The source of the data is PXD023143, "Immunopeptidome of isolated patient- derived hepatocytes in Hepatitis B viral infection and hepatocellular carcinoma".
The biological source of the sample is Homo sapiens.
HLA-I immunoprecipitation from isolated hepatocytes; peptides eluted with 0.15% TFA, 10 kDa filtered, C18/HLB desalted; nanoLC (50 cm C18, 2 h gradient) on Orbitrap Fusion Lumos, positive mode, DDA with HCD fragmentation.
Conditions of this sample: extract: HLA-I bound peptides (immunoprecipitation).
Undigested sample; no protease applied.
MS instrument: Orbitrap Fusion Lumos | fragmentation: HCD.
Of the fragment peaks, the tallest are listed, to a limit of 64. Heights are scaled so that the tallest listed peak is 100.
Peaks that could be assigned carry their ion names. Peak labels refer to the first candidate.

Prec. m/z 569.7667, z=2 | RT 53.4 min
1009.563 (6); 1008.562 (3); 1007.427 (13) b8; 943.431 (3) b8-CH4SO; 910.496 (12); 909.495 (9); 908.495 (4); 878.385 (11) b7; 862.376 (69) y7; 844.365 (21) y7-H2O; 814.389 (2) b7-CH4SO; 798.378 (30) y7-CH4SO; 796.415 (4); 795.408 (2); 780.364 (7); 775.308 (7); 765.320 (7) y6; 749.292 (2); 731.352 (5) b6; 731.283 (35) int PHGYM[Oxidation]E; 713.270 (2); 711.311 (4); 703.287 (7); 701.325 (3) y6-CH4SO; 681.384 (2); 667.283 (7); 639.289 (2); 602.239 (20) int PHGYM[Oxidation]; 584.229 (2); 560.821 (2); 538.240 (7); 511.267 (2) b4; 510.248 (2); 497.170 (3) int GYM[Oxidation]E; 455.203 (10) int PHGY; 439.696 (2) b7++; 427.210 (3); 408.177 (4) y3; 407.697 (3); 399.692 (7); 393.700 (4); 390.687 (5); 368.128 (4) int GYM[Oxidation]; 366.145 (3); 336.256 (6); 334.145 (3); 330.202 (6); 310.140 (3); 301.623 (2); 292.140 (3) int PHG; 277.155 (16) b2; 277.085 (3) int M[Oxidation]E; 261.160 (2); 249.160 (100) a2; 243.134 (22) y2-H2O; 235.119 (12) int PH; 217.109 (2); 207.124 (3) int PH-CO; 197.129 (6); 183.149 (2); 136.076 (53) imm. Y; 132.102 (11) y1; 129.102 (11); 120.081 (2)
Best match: YIPHGYM[Oxidation]EL
Confidence: very strong, 99%
PTMs: oxidation on M7; Formula: C53H75N11O15S; Calculated monoisotopic mass: 1137.5165 Da; Explained intensity: 74%; Cleavages seen: 6 of 8; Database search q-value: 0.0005; Source protein: Kynurenine 3-monooxygenase (KMO, O15229); Location: 189-197; Observed mass: 1137.519 Da; Stretches of unproven order: Y1-I2, G5-Y6